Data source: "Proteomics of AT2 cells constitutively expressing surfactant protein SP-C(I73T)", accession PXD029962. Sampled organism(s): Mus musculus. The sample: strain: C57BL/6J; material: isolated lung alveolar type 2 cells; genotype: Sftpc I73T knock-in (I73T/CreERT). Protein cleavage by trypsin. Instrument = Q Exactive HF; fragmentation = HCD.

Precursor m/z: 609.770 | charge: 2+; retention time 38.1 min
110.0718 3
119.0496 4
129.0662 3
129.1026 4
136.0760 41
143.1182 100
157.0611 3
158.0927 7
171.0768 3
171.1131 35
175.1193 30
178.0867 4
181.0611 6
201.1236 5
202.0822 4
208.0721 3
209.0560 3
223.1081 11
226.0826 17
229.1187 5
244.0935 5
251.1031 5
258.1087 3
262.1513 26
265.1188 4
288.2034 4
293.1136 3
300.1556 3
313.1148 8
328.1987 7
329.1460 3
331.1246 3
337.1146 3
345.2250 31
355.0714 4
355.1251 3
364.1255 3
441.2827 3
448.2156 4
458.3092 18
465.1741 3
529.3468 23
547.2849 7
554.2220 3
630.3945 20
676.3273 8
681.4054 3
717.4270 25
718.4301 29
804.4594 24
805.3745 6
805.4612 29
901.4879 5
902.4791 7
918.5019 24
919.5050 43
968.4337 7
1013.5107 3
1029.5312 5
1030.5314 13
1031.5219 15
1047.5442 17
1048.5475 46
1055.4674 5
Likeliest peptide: YSYEEVADSR [0.99]
Mods: none | Molecular formula: C52H75N13O21 | Theoretical neutral mass: 1217.5200 Da | Bonds covered: 8 of 9 | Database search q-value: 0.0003 | Order not fixed by the main ion series: A7-D8
Peak labels:
110.0718 3 unknown
119.0496 4 unknown
129.0662 3 unknown
129.1026 4 unknown
136.0760 41 Imm-Y
143.1182 100 unknown
157.0611 3 unknown
158.0927 7 y1-NH3
171.0768 3 unknown
171.1131 35 unknown
175.1193 30 y1
178.0867 4 unknown
181.0611 6 unknown
201.1236 5 unknown
202.0822 4 unknown
208.0721 3 unknown
209.0560 3 unknown
223.1081 11 a2
226.0826 17 unknown
229.1187 5 unknown
244.0935 5 unknown
251.1031 5 b2
258.1087 3 unknown
262.1513 26 y2
265.1188 4 unknown
288.2034 4 unknown
293.1136 3 unknown
300.1556 3 unknown
313.1148 8 unknown
328.1987 7 unknown
329.1460 3 unknown
331.1246 3 unknown
337.1146 3 unknown
345.2250 31 unknown
355.0714 4 unknown
355.1251 3 unknown
364.1255 3 unknown
441.2827 3 unknown
448.2156 4 y4
458.3092 18 unknown
465.1741 3 unknown
529.3468 23 unknown
547.2849 7 y5
554.2220 3 unknown
630.3945 20 unknown
676.3273 8 y6
681.4054 3 unknown
717.4270 25 unknown
718.4301 29 unknown
804.4594 24 unknown
805.3745 6 y7
805.4612 29 unknown
901.4879 5 unknown
902.4791 7 unknown
918.5019 24 unknown
919.5050 43 unknown
968.4337 7 y8
1013.5107 3 unknown
1029.5312 5 unknown
1030.5314 13 unknown
1031.5219 15 unknown
1047.5442 17 unknown
1048.5475 46 unknown
1055.4674 5 y9